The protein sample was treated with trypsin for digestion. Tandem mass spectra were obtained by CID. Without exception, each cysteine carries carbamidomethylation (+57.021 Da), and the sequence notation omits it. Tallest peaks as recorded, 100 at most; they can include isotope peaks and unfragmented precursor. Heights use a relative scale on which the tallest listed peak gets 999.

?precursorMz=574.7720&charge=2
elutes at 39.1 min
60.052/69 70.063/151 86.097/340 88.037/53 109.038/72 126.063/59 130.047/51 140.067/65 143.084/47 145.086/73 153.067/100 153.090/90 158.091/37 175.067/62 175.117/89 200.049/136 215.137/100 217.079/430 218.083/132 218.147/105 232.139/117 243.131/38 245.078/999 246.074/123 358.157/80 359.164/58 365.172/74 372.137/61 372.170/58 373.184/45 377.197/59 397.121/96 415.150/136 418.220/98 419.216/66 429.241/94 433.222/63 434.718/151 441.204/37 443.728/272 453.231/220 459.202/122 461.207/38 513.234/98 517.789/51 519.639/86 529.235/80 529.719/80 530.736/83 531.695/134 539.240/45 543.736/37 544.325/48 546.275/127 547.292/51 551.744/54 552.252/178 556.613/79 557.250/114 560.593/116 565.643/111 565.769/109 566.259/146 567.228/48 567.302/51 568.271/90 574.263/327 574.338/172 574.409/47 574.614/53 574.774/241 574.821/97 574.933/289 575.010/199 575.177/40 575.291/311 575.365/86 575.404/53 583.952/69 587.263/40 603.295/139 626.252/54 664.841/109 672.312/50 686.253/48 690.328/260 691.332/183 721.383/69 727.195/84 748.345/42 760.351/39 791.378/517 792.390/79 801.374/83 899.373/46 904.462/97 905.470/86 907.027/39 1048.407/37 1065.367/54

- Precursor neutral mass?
  Computed: 1147.529 Da. Method: (m/z − 1.00728) × 2.

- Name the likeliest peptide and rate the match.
  DELTSGQWGR - 99%

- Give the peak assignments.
  245.078 → b2
791.378 → y7
217.079 → a2
86.097 → Imm-L/I
443.728 → y8-H2O²⁺
690.328 → y6
691.332 → y6 M+1
566.259 → prec-NH3²⁺
603.295 → y5
218.083 → a2 M+1
546.275 → y4
459.202 → b4
232.139 → y2
565.769 → prec-H2O²⁺
215.137 → int. LT
418.220 → y3
904.462 → y8
175.117 → y1
905.470 → y8 M+1
358.157 → b3
88.037 → a1
672.312 → y6-H2O
899.373 → b8-H2O
243.131 → int. EL
158.091 → y1-NH3
441.204 → b4-H2O